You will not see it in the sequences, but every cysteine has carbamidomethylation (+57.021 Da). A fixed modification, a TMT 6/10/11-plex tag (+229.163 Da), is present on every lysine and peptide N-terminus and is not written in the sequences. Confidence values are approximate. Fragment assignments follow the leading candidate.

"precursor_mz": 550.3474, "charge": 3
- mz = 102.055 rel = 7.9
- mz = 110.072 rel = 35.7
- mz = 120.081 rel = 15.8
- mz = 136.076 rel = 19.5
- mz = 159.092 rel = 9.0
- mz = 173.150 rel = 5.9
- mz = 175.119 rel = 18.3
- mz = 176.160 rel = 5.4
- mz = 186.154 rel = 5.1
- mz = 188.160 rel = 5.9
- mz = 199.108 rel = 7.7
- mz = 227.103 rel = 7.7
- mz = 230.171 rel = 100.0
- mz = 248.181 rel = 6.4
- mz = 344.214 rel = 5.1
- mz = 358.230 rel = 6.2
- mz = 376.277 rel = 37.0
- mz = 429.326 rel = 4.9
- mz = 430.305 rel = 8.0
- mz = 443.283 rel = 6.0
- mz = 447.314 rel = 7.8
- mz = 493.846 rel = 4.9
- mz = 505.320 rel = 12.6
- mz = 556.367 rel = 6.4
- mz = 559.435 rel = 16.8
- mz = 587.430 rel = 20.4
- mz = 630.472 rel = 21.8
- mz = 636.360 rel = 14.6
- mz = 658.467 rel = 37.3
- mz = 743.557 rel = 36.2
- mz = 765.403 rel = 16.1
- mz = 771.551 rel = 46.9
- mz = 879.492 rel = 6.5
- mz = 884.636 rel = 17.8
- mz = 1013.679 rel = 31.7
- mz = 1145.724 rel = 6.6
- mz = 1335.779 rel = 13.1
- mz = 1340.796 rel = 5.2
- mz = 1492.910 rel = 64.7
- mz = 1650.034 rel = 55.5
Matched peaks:
- y1 +K, 376.277
- y2 +E, 505.320
- y3 +M, 636.360
- y4 +E, 765.403
- b1 +K, 587.430
- b2 +A, 658.467
- b3 +L, 771.551
- b4 +I, 884.636
- b5 +E, 1013.679
- a1, 559.435
- a2, 630.472
- a3, 743.557
- immonium E, 102.055
- tag ion, 230.171
Top candidate: KALIEMEK - 99%
Error: +0.1 ppm
Intensity explained: 55%
Backbone bonds with an ion: 7 of 7
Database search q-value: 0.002
Protein: Non-POU domain-containing octamer-binding protein (NONO, Q15233)
Position in protein: 272-279
Taxon: Homo sapiens
Measured neutral mass: 1648.020 Da
Residues the ladder does not order: none

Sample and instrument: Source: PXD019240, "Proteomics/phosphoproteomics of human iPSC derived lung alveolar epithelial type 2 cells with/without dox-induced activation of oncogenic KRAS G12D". The sample was sourced from Homo sapiens. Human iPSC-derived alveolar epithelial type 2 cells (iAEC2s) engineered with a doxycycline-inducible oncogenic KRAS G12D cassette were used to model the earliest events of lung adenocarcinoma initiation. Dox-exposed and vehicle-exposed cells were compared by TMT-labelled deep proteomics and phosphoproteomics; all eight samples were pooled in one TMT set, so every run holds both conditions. Experimental condition: strain: iPSC line with NKX2-1 GFP and SFTPC tdTomato reporters; material: iPSC-derived alveolar epithelial type 2 cells; genotype: doxycycline-inducible KRAS G12D in AAVS1; extract: whole proteome; tmt mix: doxycycline vs vehicle. Proteins were proteolysed with trypsin. The instrument used was Q Exactive HF-X. Fragment m/z values are singly charged equivalents where a charge could be assigned, and as recorded otherwise.